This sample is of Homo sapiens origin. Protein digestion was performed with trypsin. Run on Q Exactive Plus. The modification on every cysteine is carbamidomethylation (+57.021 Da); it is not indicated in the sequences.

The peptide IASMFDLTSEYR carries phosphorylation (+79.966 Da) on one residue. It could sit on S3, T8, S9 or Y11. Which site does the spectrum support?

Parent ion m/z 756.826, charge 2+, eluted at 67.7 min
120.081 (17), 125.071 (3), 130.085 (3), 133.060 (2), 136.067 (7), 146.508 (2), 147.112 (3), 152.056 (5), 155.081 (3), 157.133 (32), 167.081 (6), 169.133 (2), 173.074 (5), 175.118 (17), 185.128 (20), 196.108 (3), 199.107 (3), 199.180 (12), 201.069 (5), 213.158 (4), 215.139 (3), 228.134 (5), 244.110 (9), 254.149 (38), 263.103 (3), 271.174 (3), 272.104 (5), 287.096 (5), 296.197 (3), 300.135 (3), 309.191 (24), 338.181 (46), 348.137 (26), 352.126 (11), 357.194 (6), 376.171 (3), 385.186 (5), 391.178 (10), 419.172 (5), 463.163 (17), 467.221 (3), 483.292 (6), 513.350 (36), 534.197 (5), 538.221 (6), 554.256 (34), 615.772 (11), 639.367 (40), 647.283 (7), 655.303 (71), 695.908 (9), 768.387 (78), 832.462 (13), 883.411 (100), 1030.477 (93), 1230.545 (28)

y6 at 768.387, y7 at 883.411 and y8 at 1030.477: consistent with S3, not with T8. The signal assigned to y6 at 768.387, y7 at 883.411 and y8 at 1030.477 is compatible with S3 and not with S9. Placement on S3 fits y6 at 768.387, y7 at 883.411 and y8 at 1030.477; placement on Y11 does not. The modification is placed on S3, which gives IAS(ph)MFDLTSEYR.

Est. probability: 99%
Marked peaks: y1 = 175.118; y2 = 338.181; y3 = 467.221; y4 = 554.256; y5 = 655.303; y6 = 768.387; y7 = 883.411; y8 = 1030.477; b2 = 185.128; b3 = 352.126; y10-H3PO4 = 1230.545; y10-H3PO4^2+ = 615.772; b3-H3PO4 = 254.149; b4-H3PO4 = 385.186; b6-H3PO4 = 647.283; a2 = 157.133; internal LT = 215.139; internal FD = 263.103; imm. F = 120.081